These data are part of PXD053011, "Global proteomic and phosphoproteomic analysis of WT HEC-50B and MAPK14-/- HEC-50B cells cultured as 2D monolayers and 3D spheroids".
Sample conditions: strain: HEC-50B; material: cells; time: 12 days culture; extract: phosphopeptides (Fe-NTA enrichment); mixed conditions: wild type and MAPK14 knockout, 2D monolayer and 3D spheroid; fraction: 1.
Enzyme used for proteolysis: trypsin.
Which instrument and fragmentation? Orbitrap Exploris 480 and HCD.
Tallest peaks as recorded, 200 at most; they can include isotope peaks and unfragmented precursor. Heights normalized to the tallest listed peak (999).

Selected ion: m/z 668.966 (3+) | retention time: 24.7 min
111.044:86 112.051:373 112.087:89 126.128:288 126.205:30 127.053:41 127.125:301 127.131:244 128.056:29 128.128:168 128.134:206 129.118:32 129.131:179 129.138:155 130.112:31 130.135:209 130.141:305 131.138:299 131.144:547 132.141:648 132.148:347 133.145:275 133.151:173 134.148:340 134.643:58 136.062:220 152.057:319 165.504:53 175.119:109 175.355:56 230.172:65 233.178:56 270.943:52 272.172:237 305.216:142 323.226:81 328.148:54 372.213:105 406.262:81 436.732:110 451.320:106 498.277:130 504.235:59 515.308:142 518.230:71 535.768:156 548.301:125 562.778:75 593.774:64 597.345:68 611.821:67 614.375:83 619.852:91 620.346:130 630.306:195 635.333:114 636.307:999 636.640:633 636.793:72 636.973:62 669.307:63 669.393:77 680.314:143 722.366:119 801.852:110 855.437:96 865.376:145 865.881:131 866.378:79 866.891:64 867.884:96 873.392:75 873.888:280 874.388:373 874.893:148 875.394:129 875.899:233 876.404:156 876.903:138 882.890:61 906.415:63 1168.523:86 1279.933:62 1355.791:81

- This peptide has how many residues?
  The peptide is 14 residues long.

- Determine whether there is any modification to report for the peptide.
  Yes, record a TMTpro tag on the N-terminus and phosphorylation on S6.

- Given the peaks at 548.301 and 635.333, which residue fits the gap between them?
  The peaks are 87.032 apart, matching serine (S) with residue mass 87.032.

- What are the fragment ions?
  [(175.119, "y1"), (272.172, "y2"), (515.308, "y4"), (614.375, "y5"), (372.213, "y6++"), (436.732, "y7++"), (548.301, "b2"), (635.333, "b3"), (722.366, "b4"), (498.277, "y4-NH3"), (597.345, "y5-NH3"), (855.437, "y7-NH3"), (535.768, "y9-H3PO4++"), (636.793, "y11-H3PO4++"), (680.314, "y12-H3PO4++"), (906.415, "b6-H3PO4"), (636.307, "parent-H3PO4+++"), (112.087, "imm. R-NH3"), (305.216, "whole tag"), (126.128, "reporter"), (127.125, "reporter"), (127.131, "reporter"), (128.128, "reporter"), (128.134, "reporter"), (129.131, "reporter"), (129.138, "reporter"), (130.135, "reporter"), (130.141, "reporter"), (131.138, "reporter"), (131.144, "reporter"), (132.141, "reporter"), (132.148, "reporter"), (133.145, "reporter"), (133.151, "reporter"), (134.148, "reporter"), (636.640, "parent-H3PO4+++ 13C"), (636.973, "parent-H3PO4+++ 13C2")]

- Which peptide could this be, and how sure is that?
  [+304.2071]-NESSDS[+79.9663]EEEVSRPR (near certain)

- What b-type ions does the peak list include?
  b2, b3 and b4.

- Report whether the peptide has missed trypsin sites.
  None present.

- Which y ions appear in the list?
  y1, y2, y4, y5, y6 and y7.

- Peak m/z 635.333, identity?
  That's b3 at m/z 635.333, in other words the first 3 residues (NES), charge 1+.